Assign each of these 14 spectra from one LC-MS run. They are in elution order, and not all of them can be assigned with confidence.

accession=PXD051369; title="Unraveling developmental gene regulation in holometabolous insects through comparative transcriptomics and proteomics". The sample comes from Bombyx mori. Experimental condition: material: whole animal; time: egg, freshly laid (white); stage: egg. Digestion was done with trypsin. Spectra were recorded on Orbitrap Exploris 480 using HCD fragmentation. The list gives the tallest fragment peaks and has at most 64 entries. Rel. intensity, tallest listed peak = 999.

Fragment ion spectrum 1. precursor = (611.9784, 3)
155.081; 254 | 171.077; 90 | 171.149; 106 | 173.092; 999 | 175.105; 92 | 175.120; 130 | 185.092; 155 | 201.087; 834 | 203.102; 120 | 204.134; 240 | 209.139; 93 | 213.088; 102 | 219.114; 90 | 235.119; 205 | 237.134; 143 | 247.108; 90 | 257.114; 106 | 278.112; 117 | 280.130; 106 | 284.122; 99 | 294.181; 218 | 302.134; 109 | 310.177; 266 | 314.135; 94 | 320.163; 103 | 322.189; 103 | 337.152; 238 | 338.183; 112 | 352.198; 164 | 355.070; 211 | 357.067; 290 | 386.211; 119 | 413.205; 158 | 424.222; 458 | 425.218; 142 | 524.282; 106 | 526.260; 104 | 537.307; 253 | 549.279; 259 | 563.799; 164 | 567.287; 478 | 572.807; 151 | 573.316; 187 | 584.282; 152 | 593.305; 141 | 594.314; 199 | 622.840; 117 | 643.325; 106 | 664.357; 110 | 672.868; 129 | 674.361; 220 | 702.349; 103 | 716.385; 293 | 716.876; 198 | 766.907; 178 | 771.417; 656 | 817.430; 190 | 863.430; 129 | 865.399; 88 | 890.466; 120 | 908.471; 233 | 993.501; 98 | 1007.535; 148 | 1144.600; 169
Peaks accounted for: none
Plausible peptides: unknown

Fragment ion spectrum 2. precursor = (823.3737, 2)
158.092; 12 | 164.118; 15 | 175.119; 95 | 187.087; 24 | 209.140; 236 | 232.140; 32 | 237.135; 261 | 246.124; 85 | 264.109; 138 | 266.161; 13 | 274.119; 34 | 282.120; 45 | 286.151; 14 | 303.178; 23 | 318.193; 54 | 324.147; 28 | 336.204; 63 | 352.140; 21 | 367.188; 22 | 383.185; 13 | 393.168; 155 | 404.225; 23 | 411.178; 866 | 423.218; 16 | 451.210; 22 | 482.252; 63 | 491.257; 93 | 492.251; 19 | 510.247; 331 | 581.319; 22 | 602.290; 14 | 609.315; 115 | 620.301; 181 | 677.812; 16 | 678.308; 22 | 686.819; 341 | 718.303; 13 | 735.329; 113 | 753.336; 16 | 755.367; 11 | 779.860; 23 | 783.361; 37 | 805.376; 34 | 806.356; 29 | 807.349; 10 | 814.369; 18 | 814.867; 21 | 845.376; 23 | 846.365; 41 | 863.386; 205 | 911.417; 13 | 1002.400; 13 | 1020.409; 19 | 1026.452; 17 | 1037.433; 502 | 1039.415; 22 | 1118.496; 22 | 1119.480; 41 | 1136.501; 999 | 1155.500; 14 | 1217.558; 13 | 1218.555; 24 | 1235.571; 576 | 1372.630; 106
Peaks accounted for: none
Plausible peptides: unidentified

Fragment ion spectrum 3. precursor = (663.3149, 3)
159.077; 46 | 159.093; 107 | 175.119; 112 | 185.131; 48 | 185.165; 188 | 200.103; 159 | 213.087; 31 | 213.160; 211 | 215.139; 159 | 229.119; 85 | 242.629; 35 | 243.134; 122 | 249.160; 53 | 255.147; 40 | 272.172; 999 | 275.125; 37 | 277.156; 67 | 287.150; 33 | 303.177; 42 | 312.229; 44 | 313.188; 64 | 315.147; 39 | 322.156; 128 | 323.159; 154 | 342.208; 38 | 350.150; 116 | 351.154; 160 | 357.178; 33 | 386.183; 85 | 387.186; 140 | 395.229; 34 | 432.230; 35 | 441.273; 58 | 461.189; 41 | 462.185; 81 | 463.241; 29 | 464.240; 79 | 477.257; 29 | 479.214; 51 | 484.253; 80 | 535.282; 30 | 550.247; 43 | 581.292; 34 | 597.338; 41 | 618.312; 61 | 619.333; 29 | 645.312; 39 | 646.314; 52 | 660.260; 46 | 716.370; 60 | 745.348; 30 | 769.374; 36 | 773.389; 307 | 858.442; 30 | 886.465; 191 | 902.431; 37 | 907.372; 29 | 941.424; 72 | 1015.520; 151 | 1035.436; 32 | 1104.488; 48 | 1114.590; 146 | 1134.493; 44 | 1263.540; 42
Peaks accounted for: 175.119 = y1; 215.139 = a2; 242.629 = y4++; 243.134 = b2; 255.147 = y2-NH3; 272.172 = y2; 357.178 = b3; 484.253 = y4; 597.338 = y5; 1134.493 = b10; 1263.540 = b11
Plausible peptides: {"LENPQHGN(-17.03)FNEQLPDPR": 0.25, "LENPQHGNFN(-17.03)EQLPDPR": 0.25, "LENPQ(-17.03)HGNFNEQLPDPR": 0.15}

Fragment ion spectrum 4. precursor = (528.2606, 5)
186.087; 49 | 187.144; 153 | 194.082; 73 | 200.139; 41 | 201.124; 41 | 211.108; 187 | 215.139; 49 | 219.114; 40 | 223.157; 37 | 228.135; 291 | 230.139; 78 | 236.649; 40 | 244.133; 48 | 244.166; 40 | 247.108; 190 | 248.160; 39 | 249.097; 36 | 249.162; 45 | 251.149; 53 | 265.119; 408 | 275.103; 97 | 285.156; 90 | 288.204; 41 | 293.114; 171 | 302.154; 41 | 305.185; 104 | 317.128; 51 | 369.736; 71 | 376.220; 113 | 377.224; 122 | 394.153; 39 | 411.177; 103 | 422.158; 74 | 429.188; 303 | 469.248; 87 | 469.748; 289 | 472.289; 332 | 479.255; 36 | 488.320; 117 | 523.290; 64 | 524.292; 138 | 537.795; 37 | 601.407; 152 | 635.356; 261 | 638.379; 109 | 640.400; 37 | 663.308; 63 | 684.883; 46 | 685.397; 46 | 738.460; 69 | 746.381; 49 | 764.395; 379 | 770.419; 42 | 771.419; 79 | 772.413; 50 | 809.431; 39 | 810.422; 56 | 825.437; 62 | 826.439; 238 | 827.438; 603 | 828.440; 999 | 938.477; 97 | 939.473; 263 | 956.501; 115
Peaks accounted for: 249.097 = b2-NH3; 288.204 = y2; 369.736 = y6++; 411.177 = b3-H2O; 429.188 = b3; 488.320 = y4; 601.407 = y5; 738.460 = y6
Plausible peptides: {"HQYPVEEH(+57.02)TVATDDGYHLTVLR": 0.20, "HQYPVEEHTVATD(+57.02)DGYHLTVLR": 0.05, "HQYPVEEHTVATDD(+57.02)GYHLTVLR": 0.05}

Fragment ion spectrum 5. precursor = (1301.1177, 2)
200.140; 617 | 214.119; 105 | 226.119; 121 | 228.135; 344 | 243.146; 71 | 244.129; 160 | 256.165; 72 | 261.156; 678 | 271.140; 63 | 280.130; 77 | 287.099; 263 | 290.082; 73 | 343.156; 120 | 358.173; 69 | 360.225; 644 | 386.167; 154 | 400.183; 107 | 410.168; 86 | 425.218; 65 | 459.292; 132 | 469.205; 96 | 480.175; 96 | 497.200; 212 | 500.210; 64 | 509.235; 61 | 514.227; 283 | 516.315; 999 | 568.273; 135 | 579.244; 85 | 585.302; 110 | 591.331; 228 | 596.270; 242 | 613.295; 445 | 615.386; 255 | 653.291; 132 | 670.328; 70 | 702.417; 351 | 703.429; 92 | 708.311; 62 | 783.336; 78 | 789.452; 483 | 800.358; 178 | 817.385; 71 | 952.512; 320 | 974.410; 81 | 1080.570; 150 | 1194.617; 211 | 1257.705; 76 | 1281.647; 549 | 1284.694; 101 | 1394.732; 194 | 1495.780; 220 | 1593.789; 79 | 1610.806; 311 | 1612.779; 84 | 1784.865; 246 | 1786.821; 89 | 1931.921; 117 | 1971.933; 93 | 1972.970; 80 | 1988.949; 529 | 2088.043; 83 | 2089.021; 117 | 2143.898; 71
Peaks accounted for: none
Plausible peptides: not identified

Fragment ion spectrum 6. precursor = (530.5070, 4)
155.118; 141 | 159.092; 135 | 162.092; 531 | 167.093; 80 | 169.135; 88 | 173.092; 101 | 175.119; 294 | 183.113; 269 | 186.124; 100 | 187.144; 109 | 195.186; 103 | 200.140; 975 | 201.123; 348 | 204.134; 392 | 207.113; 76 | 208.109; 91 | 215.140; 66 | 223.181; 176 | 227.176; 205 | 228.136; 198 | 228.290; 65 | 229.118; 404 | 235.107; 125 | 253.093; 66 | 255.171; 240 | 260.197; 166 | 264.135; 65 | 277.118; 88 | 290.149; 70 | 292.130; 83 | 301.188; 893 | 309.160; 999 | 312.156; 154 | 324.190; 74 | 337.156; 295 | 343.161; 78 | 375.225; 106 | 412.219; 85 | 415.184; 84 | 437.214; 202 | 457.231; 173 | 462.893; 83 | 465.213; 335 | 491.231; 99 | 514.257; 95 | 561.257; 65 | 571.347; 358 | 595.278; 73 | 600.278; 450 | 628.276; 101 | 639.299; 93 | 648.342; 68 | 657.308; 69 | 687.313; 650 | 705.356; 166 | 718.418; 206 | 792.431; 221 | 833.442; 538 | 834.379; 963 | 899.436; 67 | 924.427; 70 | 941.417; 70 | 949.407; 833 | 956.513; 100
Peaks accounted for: 186.124 = y2-H2O; 204.134 = y2; 301.188 = y3; 309.160 = a2; 337.156 = b2; 343.161 = DQV internal; 412.219 = y4-H2O; 437.214 = a3; 465.213 = b3; 491.231 = b12+++; 561.257 = b8++; 600.278 = a4; 628.276 = b4; 639.299 = b10++; 705.356 = y7; 899.436 = y9
Plausible peptides: {"(+26.02)-FYQYIHDQVGHGAFEPGK": 0.85}
Theoretical neutral mass: 2117.9959 Da
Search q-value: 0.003

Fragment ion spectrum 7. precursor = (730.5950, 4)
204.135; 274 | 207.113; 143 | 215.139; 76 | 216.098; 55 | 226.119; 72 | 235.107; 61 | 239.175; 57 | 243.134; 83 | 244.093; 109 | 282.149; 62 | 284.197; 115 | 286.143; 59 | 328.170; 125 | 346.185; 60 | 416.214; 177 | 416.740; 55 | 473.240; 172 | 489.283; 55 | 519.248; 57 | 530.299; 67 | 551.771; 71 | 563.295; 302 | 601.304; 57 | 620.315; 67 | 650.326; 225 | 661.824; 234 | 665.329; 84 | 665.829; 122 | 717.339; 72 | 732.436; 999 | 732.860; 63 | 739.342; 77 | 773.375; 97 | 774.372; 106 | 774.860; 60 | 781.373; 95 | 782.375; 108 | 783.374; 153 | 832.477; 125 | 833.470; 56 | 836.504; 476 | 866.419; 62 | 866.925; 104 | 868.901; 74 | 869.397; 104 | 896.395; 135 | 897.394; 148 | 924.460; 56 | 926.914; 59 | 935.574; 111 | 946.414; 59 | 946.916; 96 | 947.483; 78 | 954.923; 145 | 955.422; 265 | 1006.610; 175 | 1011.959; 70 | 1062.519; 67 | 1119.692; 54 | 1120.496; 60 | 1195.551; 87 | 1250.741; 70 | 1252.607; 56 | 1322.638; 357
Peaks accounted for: 282.149 = y4++; 284.197 = b3; 473.240 = b9-H2O++; 563.295 = y4; 650.326 = y5; 781.373 = y6; 896.395 = y7; 897.394 = y7 isotope; 1120.496 = y19++
Plausible peptides: {"AIVMAH(+57.02)APDHVEFSVSFQDMSPQYR": 0.20, "AIVMAHAPDH(+57.02)VEFSVSFQDMSPQYR": 0.10}

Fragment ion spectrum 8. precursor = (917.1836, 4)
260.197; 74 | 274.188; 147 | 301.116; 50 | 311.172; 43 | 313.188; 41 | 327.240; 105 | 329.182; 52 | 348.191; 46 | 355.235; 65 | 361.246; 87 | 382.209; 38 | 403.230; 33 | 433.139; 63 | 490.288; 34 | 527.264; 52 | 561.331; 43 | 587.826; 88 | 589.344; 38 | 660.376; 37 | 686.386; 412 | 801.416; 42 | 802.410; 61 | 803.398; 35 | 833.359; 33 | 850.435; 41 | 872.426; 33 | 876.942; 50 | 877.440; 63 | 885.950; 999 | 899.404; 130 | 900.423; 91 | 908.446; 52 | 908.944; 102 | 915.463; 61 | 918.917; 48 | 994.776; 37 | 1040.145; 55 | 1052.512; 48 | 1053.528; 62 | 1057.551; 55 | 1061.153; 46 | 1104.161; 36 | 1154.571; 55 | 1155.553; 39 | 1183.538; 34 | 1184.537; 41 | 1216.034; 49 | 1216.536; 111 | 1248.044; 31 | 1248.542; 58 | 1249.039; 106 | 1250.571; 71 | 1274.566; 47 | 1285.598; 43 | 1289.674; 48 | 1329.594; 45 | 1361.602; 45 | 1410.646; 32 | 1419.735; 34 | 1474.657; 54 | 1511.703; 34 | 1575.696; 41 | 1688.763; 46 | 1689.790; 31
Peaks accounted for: 274.188 = y2; 327.240 = a4; 355.235 = b4; 403.230 = y3; 686.386 = y6; 801.416 = y7; 915.463 = y8; 918.917 = y16++; 1052.512 = y9; 1248.542 = b23-NH3++; 1249.039 = b23-NH3++ isotope
Plausible peptides: {"VAAIQSIFISHPTGEMM(+15.99)QAMAEMTHNDPSVEVR with a sodium ion in place of a proton (+21.982 Da) (unlocalised)": 0.10, "VAAIQSIFISHPTGEM(+15.99)MQAMAEMTHNDPSVEVR + a sodium ion in place of a proton (+21.982 Da) (site open)": 0.10, "VAAIQSIFISHPTGEMMQAMAEM(+15.99)THNDPSVEVR, carrying a sodium ion in place of a proton (+21.982 Da) at an undetermined site": 0.10, "VAAIQSIFISHPTGEMMQAM(+15.99)AEMTHNDPSVEVR and a sodium ion in place of a proton (+21.982 Da), position not fixed by the fragments": 0.05}

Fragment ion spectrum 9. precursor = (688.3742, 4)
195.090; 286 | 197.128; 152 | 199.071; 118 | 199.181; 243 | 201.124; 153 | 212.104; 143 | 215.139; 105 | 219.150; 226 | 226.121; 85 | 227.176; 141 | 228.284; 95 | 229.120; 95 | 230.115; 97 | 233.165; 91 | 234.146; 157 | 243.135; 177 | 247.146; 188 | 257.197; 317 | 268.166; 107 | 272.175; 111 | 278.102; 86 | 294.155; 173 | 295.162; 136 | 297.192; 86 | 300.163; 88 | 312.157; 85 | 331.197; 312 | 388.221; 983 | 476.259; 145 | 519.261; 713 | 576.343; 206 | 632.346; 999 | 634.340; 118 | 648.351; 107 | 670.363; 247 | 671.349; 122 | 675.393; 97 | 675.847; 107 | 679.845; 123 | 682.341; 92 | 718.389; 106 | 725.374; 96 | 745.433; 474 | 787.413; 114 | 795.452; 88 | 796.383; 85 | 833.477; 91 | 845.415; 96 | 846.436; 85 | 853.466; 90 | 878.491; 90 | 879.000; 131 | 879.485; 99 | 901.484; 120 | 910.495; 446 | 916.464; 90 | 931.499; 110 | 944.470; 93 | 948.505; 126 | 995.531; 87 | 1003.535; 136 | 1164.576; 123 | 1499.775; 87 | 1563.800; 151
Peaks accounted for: 195.090 = HG internal; 197.128 = PV internal; 199.181 = LL-CO internal; 227.176 = LL internal; 234.146 = y2; 268.166 = PVA internal; 297.192 = b2-NH3; 331.197 = y3; 388.221 = y4; 519.261 = y5; 632.346 = y6; 745.433 = y7; 901.484 = b17-H2O++; 910.495 = b17++; 1003.535 = b18++
Plausible peptides: {"KK(+57.02)PVALLM(+15.99)HGLLGSADDWLLMGPSK": 0.10, "KKPVALLM(+15.99)H(+57.02)GLLGSADDWLLMGPSK": 0.10, "K(+57.02)KPVALLM(+15.99)HGLLGSADDWLLMGPSK": 0.10}

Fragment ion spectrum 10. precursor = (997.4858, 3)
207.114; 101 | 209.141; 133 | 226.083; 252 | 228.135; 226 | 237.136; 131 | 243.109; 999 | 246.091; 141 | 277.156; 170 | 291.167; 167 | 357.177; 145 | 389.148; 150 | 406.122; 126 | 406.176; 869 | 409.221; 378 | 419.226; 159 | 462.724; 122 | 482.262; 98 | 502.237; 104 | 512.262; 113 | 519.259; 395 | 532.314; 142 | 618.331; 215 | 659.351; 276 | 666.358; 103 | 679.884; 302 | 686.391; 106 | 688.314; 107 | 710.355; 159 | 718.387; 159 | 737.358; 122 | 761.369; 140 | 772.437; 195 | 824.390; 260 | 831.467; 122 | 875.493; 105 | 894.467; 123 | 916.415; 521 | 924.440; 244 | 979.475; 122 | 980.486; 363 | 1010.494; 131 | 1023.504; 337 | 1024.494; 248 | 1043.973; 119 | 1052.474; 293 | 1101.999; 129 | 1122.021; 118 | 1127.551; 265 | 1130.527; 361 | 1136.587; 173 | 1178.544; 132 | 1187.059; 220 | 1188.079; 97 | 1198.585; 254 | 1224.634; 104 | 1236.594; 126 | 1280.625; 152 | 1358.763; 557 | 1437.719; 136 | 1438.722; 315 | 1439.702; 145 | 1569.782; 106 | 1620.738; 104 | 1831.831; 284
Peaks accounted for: 226.083 = b2-NH3; 243.109 = b2; 277.156 = YL internal; 389.148 = b3-NH3; 406.176 = b3; 409.221 = y3; 502.237 = b4-NH3; 519.259 = b4; 618.331 = b5; 710.355 = y6; 824.390 = y7; 916.415 = y17++; 980.486 = y9; 1043.973 = y20-NH3++; 1052.474 = y20++; 1101.999 = y21++; 1122.021 = y22-NH3++; 1127.551 = y10; 1130.527 = y22++; 1178.544 = y23-NH3++; 1187.059 = y23++; 1198.585 = y11; 1236.594 = y24++; 1620.738 = y15; 1831.831 = y17
Plausible peptides: {"NQYLVLGVGTNPNGD(-18.01)HMAFGVNSVDSFR": 0.80}

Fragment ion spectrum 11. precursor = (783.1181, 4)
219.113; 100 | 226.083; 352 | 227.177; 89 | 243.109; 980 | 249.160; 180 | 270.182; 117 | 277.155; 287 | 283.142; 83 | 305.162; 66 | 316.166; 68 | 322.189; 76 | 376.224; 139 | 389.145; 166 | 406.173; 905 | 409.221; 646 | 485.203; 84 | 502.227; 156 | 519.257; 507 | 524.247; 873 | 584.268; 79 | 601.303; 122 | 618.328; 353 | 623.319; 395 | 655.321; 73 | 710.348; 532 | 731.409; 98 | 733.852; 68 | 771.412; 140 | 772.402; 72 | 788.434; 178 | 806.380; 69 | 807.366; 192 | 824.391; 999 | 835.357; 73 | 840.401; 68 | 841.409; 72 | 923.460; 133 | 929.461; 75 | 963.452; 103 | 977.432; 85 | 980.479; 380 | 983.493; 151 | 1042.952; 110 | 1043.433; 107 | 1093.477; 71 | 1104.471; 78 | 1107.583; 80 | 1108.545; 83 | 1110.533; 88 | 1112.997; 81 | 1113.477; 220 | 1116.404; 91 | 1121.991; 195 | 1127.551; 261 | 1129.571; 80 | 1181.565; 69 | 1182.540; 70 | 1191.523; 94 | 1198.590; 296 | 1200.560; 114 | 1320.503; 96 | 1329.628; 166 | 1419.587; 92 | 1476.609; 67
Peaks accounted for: 219.113 = AF internal; 226.083 = b2-NH3; 243.109 = b2; 249.160 = YL-CO internal; 270.182 = VLG internal; 277.155 = YL internal; 305.162 = y2-NH3; 322.189 = y2; 376.224 = YLV internal; 389.145 = b3-NH3; 406.173 = b3; 409.221 = y3; 502.227 = b4-NH3; 519.257 = b4; 524.247 = y4; 601.303 = b5-NH3; 618.328 = b5; 623.319 = y5; 710.348 = y6; 731.409 = b6; 733.852 = y13++; 771.412 = b7-NH3; 788.434 = b7; 806.380 = y7-H2O; 807.366 = y7-NH3; 824.391 = y7; 923.460 = y8; 963.452 = y9-NH3; 980.479 = y9; 1042.952 = y18++; 1093.477 = y19++; 1110.533 = y10-NH3; 1113.477 = y20-NH3++; 1121.991 = y20++; 1127.551 = y10; 1181.565 = y11-NH3; 1191.523 = y22-NH3++; 1198.590 = y11; 1329.628 = y12
Plausible peptides: {"NQYLVLGVGTNW(+31.99)NGDHMAFGVNSVDSFR": 0.85}
Molecular formula: C137H201N39O44S
Theoretical neutral mass: 3128.4410 Da
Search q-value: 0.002

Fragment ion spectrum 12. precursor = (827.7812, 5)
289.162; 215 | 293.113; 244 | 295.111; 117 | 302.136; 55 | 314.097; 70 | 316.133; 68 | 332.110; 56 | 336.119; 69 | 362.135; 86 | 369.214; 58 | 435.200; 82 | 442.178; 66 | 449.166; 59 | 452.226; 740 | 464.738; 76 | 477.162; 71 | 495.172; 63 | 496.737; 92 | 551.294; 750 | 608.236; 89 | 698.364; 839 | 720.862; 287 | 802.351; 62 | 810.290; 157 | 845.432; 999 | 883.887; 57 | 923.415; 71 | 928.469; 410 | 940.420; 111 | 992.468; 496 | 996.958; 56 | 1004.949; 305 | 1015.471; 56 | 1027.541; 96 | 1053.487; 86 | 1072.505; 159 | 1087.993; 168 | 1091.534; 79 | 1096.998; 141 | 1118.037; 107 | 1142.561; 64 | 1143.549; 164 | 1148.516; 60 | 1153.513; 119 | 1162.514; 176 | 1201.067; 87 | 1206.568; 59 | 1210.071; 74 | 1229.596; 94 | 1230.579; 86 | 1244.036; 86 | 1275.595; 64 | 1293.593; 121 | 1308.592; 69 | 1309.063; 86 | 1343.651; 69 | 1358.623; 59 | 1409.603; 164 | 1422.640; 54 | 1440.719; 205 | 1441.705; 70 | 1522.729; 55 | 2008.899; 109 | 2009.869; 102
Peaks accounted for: 289.162 = y2; 293.113 = YE internal; 295.111 = MY internal; 302.136 = SDV internal; 314.097 = ESD-H2O internal; 316.133 = PSM internal; 332.110 = ESD internal; 336.119 = YGD internal; 435.200 = y3-NH3; 442.178 = M(+15.99)FF internal; 452.226 = y3; 464.738 = y7-CH4SO++; 495.172 = YESD internal; 496.737 = y7++; 551.294 = y4; 608.236 = PSMYE internal; 698.364 = y5; 845.432 = y6; 928.469 = y7-CH4SO; 992.468 = y7; 996.958 = b16++; 1027.541 = y8-CH4SO; 1091.534 = y8; 1118.037 = b18++; 1142.561 = y9-CH4SO; 1153.513 = y18++; 1201.067 = b20-H2O++; 1206.568 = y9; 1210.071 = b20++; 1229.596 = y10-CH4SO; 1275.595 = b21++; 1293.593 = y10; 1422.640 = y11
Plausible peptides: {"IIYGDSTADTFK(+57.02)HHWYLEPSMYESDVM(+15.99)FFVYNR": 0.25, "IIYGDSTADTFKH(+57.02)HWYLEPSMYESDVM(+15.99)FFVYNR": 0.15, "IIYGDSTADTFKHH(+57.02)WYLEPSMYESDVM(+15.99)FFVYNR": 0.15, "(+57.02)-IIYGDSTADTFKHHWYLEPSMYESDVM(+15.99)FFVYNR": 0.10}

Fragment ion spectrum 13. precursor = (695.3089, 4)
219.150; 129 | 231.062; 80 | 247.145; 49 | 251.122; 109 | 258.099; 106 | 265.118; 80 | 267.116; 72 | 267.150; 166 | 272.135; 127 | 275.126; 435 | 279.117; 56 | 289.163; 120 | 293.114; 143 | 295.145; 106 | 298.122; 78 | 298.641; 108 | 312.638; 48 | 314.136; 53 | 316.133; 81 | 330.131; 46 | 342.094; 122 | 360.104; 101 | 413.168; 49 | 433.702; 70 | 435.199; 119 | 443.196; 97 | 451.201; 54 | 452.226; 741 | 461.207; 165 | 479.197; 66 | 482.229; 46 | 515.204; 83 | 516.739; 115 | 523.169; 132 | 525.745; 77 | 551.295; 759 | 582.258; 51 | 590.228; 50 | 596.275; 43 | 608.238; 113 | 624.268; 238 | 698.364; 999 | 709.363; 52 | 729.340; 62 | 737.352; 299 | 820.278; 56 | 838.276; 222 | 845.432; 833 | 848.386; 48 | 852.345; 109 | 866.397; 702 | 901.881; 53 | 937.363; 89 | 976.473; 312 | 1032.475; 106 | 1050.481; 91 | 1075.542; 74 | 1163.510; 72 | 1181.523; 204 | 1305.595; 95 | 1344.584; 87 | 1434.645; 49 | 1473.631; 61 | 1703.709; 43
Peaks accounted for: 219.150 = FV-CO internal; 231.062 = S(+27.99)D internal; 247.145 = FV internal; 251.122 = MF-CO internal; 265.118 = YE-CO internal; 267.150 = FF-CO internal; 272.135 = y2-NH3; 275.126 = b2; 279.117 = MF internal; 289.163 = y2; 293.114 = YE internal; 295.145 = FF internal; 298.122 = PSM-H2O internal; 312.638 = b4++; 314.136 = EPS internal; 316.133 = PSM internal; 330.131 = S(+27.99)DV internal; 342.094 = ES(+27.99)D-H2O internal; 360.104 = ES(+27.99)D internal; 433.702 = b6++; 435.199 = y3-NH3; 443.196 = b3-H2O; 452.226 = y3; 461.207 = b3; 479.197 = PSMY internal; 482.229 = b7++; 516.739 = b8-H2O++; 523.169 = YES(+27.99)D internal; 525.745 = b8++; 551.295 = y4; 582.258 = b9-H2O++; 596.275 = a4; 608.238 = PSMYE internal; 624.268 = b4; 698.364 = y5; 709.363 = a5; 737.352 = b5; 845.432 = y6; 848.386 = b6-H2O; 852.345 = b13++; 866.397 = b6; 901.881 = b14++; 976.473 = y7; 1032.475 = b8-H2O; 1050.481 = b8; 1075.542 = y8; 1163.510 = b9-H2O; 1181.523 = b9; 1305.595 = y10; 1344.584 = b10; 1434.645 = y11; 1473.631 = b11
Plausible peptides: {"HHWYLEPSMYES(+27.99)DVMFFVYNR": 0.90}
Molecular formula: C130H172N30O35S2
Theoretical neutral mass: 2777.2043 Da
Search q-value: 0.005

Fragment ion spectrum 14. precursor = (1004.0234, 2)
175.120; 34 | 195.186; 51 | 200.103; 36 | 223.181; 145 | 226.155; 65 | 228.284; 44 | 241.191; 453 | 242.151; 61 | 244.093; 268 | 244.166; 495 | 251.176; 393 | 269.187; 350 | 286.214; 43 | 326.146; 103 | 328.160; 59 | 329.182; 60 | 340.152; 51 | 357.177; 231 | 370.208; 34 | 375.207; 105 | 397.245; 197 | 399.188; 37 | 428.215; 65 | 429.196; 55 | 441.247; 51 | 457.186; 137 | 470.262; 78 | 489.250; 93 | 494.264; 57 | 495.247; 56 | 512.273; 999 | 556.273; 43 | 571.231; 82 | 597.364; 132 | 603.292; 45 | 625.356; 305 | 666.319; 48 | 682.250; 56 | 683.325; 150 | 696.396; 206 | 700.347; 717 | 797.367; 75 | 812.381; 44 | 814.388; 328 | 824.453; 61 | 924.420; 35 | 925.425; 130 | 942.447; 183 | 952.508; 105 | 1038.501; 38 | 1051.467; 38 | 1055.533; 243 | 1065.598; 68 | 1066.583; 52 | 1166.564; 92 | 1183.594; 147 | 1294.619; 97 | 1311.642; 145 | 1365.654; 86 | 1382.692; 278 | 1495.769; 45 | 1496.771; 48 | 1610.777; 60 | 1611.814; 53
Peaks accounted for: 200.103 = AQ internal; 226.155 = y2-H2O; 241.191 = a2; 242.151 = LQ internal; 244.093 = QD internal; 244.166 = y2; 251.176 = b2-H2O; 269.187 = b2; 326.146 = NPN internal; 328.160 = AQQ internal; 357.177 = LQD internal; 370.208 = QQL internal; 375.207 = y3; 397.245 = b3; 428.215 = QDIA internal; 441.247 = IAQQ internal; 457.186 = PNNM internal; 470.262 = LQDI internal; 489.250 = y4; 494.264 = b4-H2O; 495.247 = b4-NH3; 512.273 = b4; 597.364 = a5; 603.292 = y5; 625.356 = b5; 683.325 = y6-NH3; 696.396 = b6; 700.347 = y6; 797.367 = y7-NH3; 814.388 = y7; 824.453 = b7; 925.425 = y8-NH3; 942.447 = y8; 952.508 = b8; 1038.501 = y9-NH3; 1055.533 = y9; 1065.598 = b9; 1166.564 = y10-NH3; 1183.594 = y10; 1294.619 = y11-NH3; 1311.642 = y11; 1365.654 = y12-NH3; 1382.692 = y12; 1495.769 = y13; 1496.771 = y13 isotope
Plausible peptides: {"(+42.01)-ILQDIAQQLQNPNNMPK": 0.85}
Molecular formula: C86H143N25O28S
Theoretical neutral mass: 2006.0255 Da
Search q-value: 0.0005